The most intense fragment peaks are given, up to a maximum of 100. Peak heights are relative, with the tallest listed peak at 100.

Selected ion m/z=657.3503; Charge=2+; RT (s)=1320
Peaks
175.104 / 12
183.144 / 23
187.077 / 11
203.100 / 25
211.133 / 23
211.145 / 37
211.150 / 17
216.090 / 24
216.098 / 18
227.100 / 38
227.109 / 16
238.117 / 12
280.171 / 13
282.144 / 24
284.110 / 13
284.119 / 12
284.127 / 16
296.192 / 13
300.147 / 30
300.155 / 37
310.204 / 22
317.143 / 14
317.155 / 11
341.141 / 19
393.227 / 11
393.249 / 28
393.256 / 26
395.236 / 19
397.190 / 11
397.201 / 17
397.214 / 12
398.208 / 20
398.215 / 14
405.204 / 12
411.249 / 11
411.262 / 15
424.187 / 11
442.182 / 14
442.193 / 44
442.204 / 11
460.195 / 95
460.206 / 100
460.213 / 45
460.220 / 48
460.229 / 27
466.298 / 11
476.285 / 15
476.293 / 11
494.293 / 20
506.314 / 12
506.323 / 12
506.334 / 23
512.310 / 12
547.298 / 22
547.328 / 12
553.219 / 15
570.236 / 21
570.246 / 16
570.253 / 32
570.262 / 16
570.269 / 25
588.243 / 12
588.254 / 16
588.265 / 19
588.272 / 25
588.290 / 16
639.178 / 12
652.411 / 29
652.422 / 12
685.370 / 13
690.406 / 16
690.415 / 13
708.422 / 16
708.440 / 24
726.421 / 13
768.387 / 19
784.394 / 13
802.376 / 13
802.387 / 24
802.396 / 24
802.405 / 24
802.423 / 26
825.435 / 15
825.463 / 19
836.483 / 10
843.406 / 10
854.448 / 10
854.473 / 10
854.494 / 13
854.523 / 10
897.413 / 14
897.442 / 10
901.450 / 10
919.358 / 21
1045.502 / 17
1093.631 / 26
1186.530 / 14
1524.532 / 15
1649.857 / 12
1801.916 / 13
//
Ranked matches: {"TTPLVTIQPEGGT": "99%"}
Modifications: none
Elemental formula: C57H96N14O21
Precursor mass error: -1.1 ppm
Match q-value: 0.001
Protein: SLAM family member 7 (SLAMF7, Q9NQ25)
Observed mass: 1312.686 Da
Peak labels:
ion	m/z
y5	460.21
y6 +Q	588.27
y8 +TI	802.40
y9 +V	901.45
b2 +TT	203.10
b3 +P	300.16
b5 +LV	512.31
b8 +TIQ	854.49
y3-H2O	216.10
y5-H2O	442.19
y6-H2O	570.25
y8-H2O	784.39
b3-H2O	282.14
b4-H2O	395.24
b5-H2O	494.29
b7-H2O	708.42
b8-H2O	836.48
TPLV internal	411.26

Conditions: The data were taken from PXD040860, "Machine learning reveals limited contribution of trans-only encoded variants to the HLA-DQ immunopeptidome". This sample is of Homo sapiens origin. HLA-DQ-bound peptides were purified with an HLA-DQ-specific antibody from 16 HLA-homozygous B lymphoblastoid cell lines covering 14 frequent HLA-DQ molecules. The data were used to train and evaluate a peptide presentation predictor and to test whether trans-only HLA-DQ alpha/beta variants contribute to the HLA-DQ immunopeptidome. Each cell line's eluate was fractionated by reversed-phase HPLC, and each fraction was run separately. Sample details: run type: fraction series; strain: IHW09052; material: HLA-homozygous B lymphoblastoid cells; medium: RPMI with 15% fetal bovine serum and sodium pyruvate; extract: HLA-DQ-bound peptides (SPVL3 antibody affinity eluate); fraction: RP-HPLC fraction 20. Enzyme field: none; sample not digested. Instrument for these spectra: TripleTOF 5600.